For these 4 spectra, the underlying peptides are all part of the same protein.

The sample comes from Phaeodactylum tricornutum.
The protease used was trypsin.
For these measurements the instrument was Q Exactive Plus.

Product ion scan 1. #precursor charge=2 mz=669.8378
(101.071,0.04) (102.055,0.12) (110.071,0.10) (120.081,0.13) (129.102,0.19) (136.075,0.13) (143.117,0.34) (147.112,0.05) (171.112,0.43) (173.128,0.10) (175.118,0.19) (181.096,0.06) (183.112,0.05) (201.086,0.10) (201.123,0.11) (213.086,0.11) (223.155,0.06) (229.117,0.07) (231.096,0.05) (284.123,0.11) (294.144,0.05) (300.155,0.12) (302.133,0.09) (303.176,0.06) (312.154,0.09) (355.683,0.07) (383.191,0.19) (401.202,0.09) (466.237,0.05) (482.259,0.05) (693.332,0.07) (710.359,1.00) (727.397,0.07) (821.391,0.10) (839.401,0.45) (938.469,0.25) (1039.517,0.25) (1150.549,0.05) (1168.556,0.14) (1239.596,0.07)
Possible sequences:
1. VAETVEPFYQR - 99%
Ion assignments: y5 (710.359); y6 (839.401); b2 (171.112); a2 (143.117); y8 (1039.517); y7 (938.469); b4-18 (383.191); y1 (175.118); y9 (1168.556); imm. Y (136.075); imm. F (120.081); b3 (300.155); imm. E (102.055); internal-ET-18 (213.086); internal-TV (201.123); internal-AET-18 (284.123); internal-AE (201.086); internal-TV-28 (173.128); y6-18 (821.391); internal-AET (302.133); b4 (401.202); y5-17 (693.332); internal-VE (229.117); y10 (1239.596); y5^2 (355.683); y2 (303.176); b5-18 (482.259); y3 (466.237); internal-ET (231.096); internal-TV-18 (183.112); y9-18 (1150.549); imm. Q (101.071)

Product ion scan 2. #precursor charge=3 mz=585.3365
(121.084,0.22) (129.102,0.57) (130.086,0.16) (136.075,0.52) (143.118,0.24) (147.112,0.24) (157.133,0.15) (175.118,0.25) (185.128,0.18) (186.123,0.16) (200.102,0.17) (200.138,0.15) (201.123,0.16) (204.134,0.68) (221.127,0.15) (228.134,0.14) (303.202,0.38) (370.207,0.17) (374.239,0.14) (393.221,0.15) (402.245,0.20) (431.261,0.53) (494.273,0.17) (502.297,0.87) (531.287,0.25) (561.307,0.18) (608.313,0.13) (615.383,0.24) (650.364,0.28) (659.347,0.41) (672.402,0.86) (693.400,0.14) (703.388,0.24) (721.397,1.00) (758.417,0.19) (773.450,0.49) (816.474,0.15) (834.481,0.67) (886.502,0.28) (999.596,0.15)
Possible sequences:
1. LAAHTVGALFTGIAGAVGK - 99%
Ion assignments: b8 (721.397); y6 (502.297); y8 (672.402); y2 (204.134); b9 (834.481); y1-18 (129.102); y5 (431.261); y9 (773.450); y3 (303.202); b7 (650.364); b8-18 (703.388); y7 (615.383); y1 (147.112); b2 (185.128); b12-18^2 (561.307); b5 (494.273); internal-AGA (200.102); y1-17 (130.086); internal-TV (201.123); y2-18 (186.123); a2 (157.133); b4 (393.221); b9-18 (816.474); y4 (374.239); internal-VGA (228.134); a8 (693.400)

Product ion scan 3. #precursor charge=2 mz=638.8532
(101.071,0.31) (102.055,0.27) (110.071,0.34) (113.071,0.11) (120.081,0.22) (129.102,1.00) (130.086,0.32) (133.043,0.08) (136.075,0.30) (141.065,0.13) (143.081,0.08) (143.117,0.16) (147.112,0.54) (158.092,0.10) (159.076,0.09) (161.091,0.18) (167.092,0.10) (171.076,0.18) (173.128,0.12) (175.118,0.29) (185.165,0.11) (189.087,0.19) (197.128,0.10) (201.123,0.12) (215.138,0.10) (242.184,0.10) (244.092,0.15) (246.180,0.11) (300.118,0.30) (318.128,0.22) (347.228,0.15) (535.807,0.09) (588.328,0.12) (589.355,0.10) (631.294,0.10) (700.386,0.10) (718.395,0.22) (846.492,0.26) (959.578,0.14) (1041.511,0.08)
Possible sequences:
1. TSELKELETVK - 99%
Ion assignments: y1-18 (129.102); y1 (147.112); y1-17 (130.086); b3-18 (300.118); imm. E (102.055); y7 (846.492); y6 (718.395); b3 (318.128); b2 (189.087); b2-18 (171.076); a2 (161.091); y3 (347.228); y8 (959.578); internal-TV (201.123); internal-TV-28 (173.128); y10^2 (588.328); y2 (246.180); y5 (589.355); internal-LK (242.184); y6-18 (700.386); y9-18^2 (535.807)

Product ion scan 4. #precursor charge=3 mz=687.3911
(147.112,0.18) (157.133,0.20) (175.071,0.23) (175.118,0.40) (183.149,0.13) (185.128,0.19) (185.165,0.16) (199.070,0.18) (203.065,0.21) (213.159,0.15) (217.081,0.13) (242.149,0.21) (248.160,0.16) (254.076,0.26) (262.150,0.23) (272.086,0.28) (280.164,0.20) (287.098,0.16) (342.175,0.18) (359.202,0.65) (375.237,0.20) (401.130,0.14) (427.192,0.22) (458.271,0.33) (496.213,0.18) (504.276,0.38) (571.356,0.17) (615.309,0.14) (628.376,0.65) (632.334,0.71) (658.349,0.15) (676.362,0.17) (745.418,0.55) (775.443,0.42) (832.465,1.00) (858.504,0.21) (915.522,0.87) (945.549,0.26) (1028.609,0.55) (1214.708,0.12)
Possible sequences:
1. LAGYASIPLSAALGFGLVPSR - 99%
Ion assignments: y8 (832.465); y3 (359.202); y6 (628.376); y7 (775.443); y1 (175.118); y4 (458.271); y9 (945.549); y2 (262.150); b3 (242.149); a2 (157.133); b2 (185.128); y3-17 (342.175); y5 (571.356); b7 (676.362); internal-LV-28 (185.165); b7-18 (658.349); internal-LV (213.159)

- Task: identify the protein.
  Uncharacterized protein (PTTT1_LOCUS33242, A0A8J9T7E9).

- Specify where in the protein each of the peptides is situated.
  LAGYASIPLSAALGFGLVPSR (112-132), LAAHTVGALFTGIAGAVGK (134-152), TSELKELETVK (224-234), VAETVEPFYQR (322-332).

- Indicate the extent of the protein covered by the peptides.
  The coverage comes to 62 of 424 residues, or 15%.